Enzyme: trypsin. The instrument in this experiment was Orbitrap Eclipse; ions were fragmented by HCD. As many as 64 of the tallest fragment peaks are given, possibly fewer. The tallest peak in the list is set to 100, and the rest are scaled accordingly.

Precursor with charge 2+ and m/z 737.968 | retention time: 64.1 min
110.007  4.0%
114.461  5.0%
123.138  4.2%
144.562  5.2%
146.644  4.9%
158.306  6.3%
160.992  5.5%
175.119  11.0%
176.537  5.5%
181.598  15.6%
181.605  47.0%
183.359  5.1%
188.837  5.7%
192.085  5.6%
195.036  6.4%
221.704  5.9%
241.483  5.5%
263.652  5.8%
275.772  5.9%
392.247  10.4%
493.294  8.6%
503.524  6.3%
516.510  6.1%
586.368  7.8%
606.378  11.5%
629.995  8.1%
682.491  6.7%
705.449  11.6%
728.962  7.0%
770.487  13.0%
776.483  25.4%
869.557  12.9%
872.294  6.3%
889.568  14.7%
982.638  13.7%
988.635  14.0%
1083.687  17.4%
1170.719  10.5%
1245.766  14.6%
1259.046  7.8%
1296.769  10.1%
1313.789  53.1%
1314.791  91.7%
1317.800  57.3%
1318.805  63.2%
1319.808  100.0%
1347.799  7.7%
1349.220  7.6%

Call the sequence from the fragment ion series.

The precursor ion at m/z 737.968 carries charge 2+, so its neutral mass is 1473.921 Da.

y series, reading in from the C-terminus, initial value water plus a proton (19.018):
y1 175.119: +156.101 = R
y ion 586.368: +411.249 = an open gap
y ion 770.487: +184.119 = maybe A + L/I; order not shown
y ion 869.557: +99.070 = V
y ion 982.638: +113.081 = L/I
y ion 1083.687: +101.049 = T
How far from the last y ion to MH+? 391.24 = S with the terminal +304.21

Here is the b series, read from the N-terminus and starting from a proton (1.007):
b1 392.247: +391.240 = S with the terminal +304.21
b2 493.294: +101.047 = T
b3 606.378: +113.084 = L/I
b4 705.449: +99.071 = V
b5 776.483: +71.034 = A
b6 889.568: +113.085 = L/I
b7 988.635: +99.067 = V

Across the two ladders, b 988.635 to the complement of y 175.119: 312.18 = an open gap

Partial sequence: (tmtpro)-STLVALV[gap 312.18]R. Each L may be isoleucine.

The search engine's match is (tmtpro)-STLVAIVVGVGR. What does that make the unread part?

- VGVG: calculated 312.180, observed 312.18
Calculated mass 1473.920 Da; observed 1473.921 Da.

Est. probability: 99%
Peak labels: 175.119 = y1+, 586.368 = y6+, 770.487 = y8+, 869.557 = y9+, 982.638 = y10+, 1083.687 = y11+, 392.247 = b1+, 493.294 = b2+, 606.378 = b3+, 705.449 = b4+, 776.483 = b5+, 889.568 = b6+, 988.635 = b7+, 728.962 = prec-H2O++